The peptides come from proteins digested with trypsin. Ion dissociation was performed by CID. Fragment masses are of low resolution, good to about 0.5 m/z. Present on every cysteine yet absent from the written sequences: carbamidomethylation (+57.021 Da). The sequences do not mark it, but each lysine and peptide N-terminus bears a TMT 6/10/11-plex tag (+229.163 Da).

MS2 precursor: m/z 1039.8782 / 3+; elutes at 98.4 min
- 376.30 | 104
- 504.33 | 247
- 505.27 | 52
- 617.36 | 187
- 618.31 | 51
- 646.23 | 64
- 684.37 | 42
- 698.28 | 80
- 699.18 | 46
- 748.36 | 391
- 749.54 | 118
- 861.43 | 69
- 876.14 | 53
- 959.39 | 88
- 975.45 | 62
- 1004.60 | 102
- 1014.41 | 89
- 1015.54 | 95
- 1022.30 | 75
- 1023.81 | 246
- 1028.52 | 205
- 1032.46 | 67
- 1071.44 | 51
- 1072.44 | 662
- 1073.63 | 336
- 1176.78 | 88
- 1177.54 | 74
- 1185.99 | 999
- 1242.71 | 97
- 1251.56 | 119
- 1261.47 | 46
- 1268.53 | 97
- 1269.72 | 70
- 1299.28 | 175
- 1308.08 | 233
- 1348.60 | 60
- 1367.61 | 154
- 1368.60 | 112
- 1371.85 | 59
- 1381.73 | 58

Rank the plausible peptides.
1. LTSDPTDIPVVCLESDNGNIMIQK: 99%

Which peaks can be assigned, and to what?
{"y1": 376.30, "y2": 504.33, "y2 M+1": 505.27, "y3": 617.36, "b4": 646.23, "b11++": 684.37, "y4": 748.36, "y4 M+1": 749.54, "y5": 861.43, "y13++": 876.14, "b7": 959.39, "y6": 975.45, "y7-H2O or y16-H2O++": 1014.41, "y7-NH3": 1015.54, "y16++": 1023.81, "y7": 1032.46, "b8": 1072.44, "b8 M+1": 1073.63, "b20-H2O++": 1176.78, "b20++": 1185.99, "b21++ or b10-NH3": 1251.56, "y9": 1261.47, "b10": 1268.53, "b10 M+1": 1269.72, "b22++": 1308.08, "y10": 1348.60, "b11": 1367.61, "b11 M+1": 1368.60, "b23++": 1371.85}

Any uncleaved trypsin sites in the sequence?
Missed sites: 0.

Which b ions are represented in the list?
b4, b7, b8, b10, b11, b20, b22 and b23.

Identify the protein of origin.
Ragulator complex protein LAMTOR5 (Lamtor5, Q9D1L9), residues 55 to 78.

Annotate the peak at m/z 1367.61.
For m/z 1367.61, the assignment is b11: the first 11 residues (LTSDPTDIPVV), charge 1+.